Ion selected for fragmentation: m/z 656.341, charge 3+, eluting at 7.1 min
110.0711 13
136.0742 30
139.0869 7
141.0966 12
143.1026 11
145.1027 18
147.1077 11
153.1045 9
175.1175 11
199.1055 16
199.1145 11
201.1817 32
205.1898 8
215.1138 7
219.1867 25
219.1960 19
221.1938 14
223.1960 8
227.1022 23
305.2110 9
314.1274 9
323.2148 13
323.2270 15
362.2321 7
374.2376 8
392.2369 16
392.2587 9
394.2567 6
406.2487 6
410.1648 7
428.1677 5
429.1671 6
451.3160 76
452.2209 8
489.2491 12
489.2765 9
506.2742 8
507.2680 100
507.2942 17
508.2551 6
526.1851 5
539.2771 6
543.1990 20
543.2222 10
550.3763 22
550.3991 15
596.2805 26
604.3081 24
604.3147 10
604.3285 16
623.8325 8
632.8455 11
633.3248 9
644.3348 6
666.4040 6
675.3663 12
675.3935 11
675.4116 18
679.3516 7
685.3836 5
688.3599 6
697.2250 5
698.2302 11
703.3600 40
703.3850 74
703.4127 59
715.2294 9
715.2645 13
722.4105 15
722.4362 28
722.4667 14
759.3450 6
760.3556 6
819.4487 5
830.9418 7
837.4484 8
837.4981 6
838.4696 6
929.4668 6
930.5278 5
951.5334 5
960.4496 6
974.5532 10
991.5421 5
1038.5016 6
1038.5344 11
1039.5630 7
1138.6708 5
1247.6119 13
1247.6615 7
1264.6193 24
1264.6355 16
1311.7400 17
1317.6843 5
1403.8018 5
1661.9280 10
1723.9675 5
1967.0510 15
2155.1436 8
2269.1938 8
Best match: (itraq8)-SDPVPESNDGDVK(itraq8)
Reliability: 99%
Mods: an iTRAQ 8-plex tag on the N-terminus and an iTRAQ 8-plex tag on K13
Theoretical neutral mass: 1966.0105 Da
Measured neutral mass: 1966.001 Da
Marked peaks:
tag ion 305.21
b1 392.24
y1 451.32
b2-H2O 489.25
b2 507.27
int PESND 543.20
y2 550.38
b3 604.33
a4 675.39
b4-H2O 685.38
b4 703.39
y4 722.44
y5-H2O 819.45
y5 837.45
b6 929.47
y7 1038.53
y9-NH3 1247.61
y9 1264.64

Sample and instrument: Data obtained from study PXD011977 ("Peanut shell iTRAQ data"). Sample origin: Arachis hypogaea. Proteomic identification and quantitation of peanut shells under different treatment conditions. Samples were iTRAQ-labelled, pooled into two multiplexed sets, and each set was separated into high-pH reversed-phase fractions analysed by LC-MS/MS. Experimental condition: run type: fraction series; material: shell; extract: high-pH reversed-phase peptide fraction; itraq channels: mixed treatment conditions. The proteins had been digested by trypsin. Instrument of acquisition: TripleTOF 5600.